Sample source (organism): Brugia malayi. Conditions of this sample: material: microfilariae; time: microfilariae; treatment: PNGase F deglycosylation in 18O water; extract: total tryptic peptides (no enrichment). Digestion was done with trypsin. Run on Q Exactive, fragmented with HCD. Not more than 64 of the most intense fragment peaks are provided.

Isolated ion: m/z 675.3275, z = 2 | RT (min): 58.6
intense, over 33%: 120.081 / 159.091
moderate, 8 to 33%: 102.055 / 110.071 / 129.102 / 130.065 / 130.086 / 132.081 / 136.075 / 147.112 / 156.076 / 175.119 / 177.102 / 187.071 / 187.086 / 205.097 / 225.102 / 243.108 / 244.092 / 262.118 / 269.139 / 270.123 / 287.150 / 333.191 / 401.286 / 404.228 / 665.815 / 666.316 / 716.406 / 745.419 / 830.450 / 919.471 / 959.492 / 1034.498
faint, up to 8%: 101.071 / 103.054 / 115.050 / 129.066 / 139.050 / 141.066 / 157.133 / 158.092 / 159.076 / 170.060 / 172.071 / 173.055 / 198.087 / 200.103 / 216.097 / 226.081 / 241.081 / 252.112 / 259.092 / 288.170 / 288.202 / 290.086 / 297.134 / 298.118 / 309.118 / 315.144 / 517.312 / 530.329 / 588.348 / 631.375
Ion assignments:
internal GA-CO 101.071
imm(E) 102.055
internal GG 115.050
imm(F) 120.081
internal GA 129.066
y1-H2O+ 129.102
y1-NH3+ 130.086
y1+ 147.112
internal GE-CO 159.076
imm(W) 159.091
internal NG 172.071
a2+ 177.102
internal GE 187.071
b2-H2O+ 187.086
internal GAA 200.103
b2+ 205.097
internal EN-CO 216.097
internal EN-H2O 226.081
internal EE-H2O 241.081
internal NGA 243.108
internal EN 244.092
internal EE 259.092
b3+ 262.118
y2+ 333.191
y3+ 404.228
y4+ 517.312
y5+ 588.348
p-H2O++ 666.316
y7+ 716.406
y8+ 830.450
y9+ 959.492
Call: FGGEENGAAIAWK [secure]
Elemental formula: C61H88N16O19 | Calculated mass: 1348.6412 Da | Precursor mass error: -0.5 ppm | Intensity explained: 56% | Backbone bonds with an ion: 10 of 12 | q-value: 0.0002 | Taxon: Brugia malayi | Precursor neutral mass: 1348.640 Da